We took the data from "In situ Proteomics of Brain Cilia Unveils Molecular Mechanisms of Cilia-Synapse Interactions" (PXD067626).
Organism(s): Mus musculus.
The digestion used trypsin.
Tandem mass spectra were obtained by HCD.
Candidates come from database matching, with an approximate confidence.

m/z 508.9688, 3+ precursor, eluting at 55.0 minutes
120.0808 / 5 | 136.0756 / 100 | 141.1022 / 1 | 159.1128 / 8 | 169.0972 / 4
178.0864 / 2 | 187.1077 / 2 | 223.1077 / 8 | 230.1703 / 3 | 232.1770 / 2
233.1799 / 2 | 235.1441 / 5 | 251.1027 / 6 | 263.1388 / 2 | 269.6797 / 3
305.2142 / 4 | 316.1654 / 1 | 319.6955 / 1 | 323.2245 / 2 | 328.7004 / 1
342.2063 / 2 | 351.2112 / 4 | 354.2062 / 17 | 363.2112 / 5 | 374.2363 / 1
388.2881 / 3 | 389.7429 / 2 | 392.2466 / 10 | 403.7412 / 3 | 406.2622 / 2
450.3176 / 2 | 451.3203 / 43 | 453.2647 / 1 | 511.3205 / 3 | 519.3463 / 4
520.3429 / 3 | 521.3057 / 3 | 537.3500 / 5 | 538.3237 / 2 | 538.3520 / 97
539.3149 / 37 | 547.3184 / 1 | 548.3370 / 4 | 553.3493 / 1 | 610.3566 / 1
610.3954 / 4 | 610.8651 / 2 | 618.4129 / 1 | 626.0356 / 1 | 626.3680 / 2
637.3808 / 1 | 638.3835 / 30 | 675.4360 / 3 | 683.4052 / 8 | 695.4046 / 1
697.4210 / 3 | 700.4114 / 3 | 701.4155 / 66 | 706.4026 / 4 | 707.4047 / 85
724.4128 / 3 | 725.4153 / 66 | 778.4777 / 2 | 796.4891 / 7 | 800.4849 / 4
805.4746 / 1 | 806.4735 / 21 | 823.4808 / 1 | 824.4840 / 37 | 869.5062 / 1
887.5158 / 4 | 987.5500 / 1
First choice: [TMTpro]-SFVSVYSK[TMTpro] (very strong)
Elemental formula: C59[13C]14H115N11[15N]4O19; Theoretical neutral mass: 1523.8845 Da; Precursor mass error: +0.1 ppm; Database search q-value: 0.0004; Protein's organism: Mus musculus; Neutral mass: 1523.885 Da; Peptide ends: one end was not made by the enzyme; Order not fixed by the main ion series: none
Fragment matches:
* 120.0808 = imm(F)
* 136.0756 = imm(Y)
* 159.1128 = VS-CO internal
* 169.0972 = VS-H2O internal
* 187.1077 = VS internal
* 223.1077 = YS-CO internal
* 235.1441 = VY-CO internal
* 251.1027 = YS internal
* 263.1388 = VY internal
* 269.6797 = y2^2+
* 305.2142 = cleaved tag
* 342.2063 = y3-H2O^2+
* 351.2112 = y3^2+
* 392.2466 = b1
* 451.3203 = y1
* 511.3205 = a2
* 520.3429 = y2-H2O
* 521.3057 = b2-H2O
* 538.3520 = y2
* 539.3149 = b2
* 638.3835 = b3
* 683.4052 = y3-H2O
* 697.4210 = a4
* 701.4155 = y3
* 707.4047 = b4-H2O
* 725.4153 = b4
* 796.4891 = a5
* 800.4849 = y4
* 806.4735 = b5-H2O
* 824.4840 = b5
* 869.5062 = y5-H2O
* 887.5158 = y5
* 987.5500 = b6